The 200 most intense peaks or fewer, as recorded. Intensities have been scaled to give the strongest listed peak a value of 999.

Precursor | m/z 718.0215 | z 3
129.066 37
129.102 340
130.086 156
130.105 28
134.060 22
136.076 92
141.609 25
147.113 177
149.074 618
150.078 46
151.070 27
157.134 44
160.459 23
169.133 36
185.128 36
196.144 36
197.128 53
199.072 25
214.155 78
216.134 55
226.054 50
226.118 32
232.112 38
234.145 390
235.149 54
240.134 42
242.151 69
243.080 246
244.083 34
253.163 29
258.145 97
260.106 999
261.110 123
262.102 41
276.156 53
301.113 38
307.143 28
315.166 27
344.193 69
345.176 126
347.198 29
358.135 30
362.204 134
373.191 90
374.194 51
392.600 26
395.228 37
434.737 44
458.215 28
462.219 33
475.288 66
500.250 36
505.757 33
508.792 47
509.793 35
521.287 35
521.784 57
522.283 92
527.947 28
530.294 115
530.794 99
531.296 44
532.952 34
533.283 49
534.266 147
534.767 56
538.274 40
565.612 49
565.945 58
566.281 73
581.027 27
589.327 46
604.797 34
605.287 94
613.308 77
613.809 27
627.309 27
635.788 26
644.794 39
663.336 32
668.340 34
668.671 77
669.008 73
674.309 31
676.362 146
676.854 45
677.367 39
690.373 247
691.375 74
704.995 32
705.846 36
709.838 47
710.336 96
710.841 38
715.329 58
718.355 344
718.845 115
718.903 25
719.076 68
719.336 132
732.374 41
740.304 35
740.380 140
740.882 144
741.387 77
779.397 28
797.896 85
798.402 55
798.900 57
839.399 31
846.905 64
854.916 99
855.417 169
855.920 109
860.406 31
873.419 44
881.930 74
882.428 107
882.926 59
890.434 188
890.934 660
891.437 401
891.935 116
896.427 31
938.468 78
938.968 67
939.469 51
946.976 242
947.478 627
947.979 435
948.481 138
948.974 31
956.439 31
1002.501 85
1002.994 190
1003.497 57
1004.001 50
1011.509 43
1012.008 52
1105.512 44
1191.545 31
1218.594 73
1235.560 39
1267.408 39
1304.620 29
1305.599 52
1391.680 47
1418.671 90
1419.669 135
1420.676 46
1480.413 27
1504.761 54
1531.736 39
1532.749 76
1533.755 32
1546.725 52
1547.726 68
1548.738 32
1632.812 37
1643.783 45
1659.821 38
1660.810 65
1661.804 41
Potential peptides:
1. MQIANDQNYRELSNLQSK (confident)
Elemental formula: C89H146N28O32S; Calculated mass: 2151.0379 Da; Error: +2.2 ppm; Bond coverage: 12 of 17; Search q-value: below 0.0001; Taxon: Trichoplusia ni; Observed mass: 2151.043 Da; Residues whose order the peaks leave open: M1-Q2, Q7-E11
Fragment annotation: 129.102 -> y1-H2O, 130.086 -> y1-NH3, 130.105 -> y1-H2O+i, 136.076 -> imm(Y), 147.113 -> y1, 216.134 -> y2-H2O, 232.112 -> a2, 234.145 -> y2, 235.149 -> y2+i, 243.080 -> b2-NH3, 244.083 -> b2-NH3+i, 260.106 -> b2, 261.110 -> b2+i, 301.113 -> internal AND, 315.166 -> internal LSN, 344.193 -> y3-H2O, 345.176 -> y3-NH3, 358.135 -> internal NDQ, 362.204 -> y3, 373.191 -> b3, 395.228 -> y7²⁺, 475.288 -> y4, 589.327 -> y5, 676.362 -> y6, 677.367 -> y6+i, 740.380 -> y12²⁺, 740.882 -> y12²⁺+i, 741.387 -> y12²⁺+2i, 797.896 -> y13²⁺, 798.402 -> y13²⁺+i, 798.900 -> y13²⁺+2i, 854.916 -> y14²⁺, 855.417 -> y14²⁺+i, 855.920 -> y14²⁺+2i, 890.434 -> y15²⁺, 938.468 -> y16-NH3²⁺, 938.968 -> y16-NH3²⁺+i, 939.469 -> y16-NH3²⁺+2i, 946.976 -> y16²⁺, 1002.501 -> y17-NH3²⁺, 1002.994 -> y17-NH3²⁺+i, 1003.497 -> y17-NH3²⁺+2i, 1004.001 -> y17-NH3²⁺+3i

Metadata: The sample was sourced from Trichoplusia ni. Experimental condition: strain: High Five cells; material: purified recombinant human UBR4/KCMF1/CALM1 complex with copurified insect proteins; extract: HisTrap affinity and size-exclusion purification. The peptides result from digestion with trypsin. Acquisition: HCD on Orbitrap Exploris 480.